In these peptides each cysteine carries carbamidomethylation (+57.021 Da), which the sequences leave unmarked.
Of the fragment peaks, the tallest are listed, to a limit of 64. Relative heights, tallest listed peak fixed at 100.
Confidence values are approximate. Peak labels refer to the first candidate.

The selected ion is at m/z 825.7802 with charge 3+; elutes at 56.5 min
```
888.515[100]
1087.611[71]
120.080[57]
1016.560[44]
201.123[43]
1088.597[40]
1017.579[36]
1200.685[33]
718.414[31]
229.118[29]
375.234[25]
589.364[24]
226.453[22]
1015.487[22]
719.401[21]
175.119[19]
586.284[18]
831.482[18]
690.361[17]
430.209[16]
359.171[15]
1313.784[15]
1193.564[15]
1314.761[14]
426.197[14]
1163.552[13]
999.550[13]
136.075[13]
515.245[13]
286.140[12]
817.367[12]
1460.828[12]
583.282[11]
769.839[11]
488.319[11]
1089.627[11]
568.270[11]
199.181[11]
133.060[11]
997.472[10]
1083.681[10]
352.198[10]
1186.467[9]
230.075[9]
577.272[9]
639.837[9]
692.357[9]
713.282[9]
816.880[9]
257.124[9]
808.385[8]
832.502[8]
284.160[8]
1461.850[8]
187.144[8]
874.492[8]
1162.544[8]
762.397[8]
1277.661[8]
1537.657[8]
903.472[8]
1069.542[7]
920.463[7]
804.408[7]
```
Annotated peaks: y(1) +R = 175.119, y(3) +SL = 375.234, y(4) +L = 488.319, y(5) +T = 589.364, y(6) +E = 718.414, y(7) +L = 831.482, y(8) +G = 888.515, y(9) +Q = 1016.560, y(10) +A = 1087.611, y(11) +I = 1200.685, y(12) +L = 1313.784, y(13) +F = 1460.828, b(2) +DL = 229.118, b(3) +G = 286.140, b(6) +SAA = 515.245, b(7) +A = 586.284, b(11) = 1015.487, b(12) +F = 1162.544, y(9)-NH3 = 999.550, b(5)-H2O = 426.197, b(7)-H2O = 568.270, b(11)-H2O = 997.472, a(2) = 201.123, internal AQG = 257.124, internal PFN = 359.171, internal APFN = 430.209, internal PFNAFL = 690.361, F immonium = 120.080
Peptide call: DLGSAAAPFNAFLIAQGLETLSLR
Estimated probability: 0.99
PTMs: none; Chemical formula: C112H179N29O34; Precursor error: +0.7 ppm; Explained intensity: 62%; Observed mass: 2474.319 Da; Order not shown by the fragments: D1-L2, S4-A6, P8-A11, S22-L23

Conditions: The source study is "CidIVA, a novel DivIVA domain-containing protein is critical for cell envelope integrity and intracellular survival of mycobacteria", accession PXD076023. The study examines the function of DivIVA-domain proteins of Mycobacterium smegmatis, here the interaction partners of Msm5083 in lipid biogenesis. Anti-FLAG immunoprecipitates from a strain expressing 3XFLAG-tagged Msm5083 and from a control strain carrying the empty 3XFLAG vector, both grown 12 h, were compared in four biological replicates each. Recorded for this sample: organism: Mycobacterium smegmatis; material: cell lysate immunoprecipitate; treatment: anti-FLAG pull-down; time: 12 h growth. Peptides were produced with trypsin as the protease. MS2 spectra: HCD, acquired on orbitrap.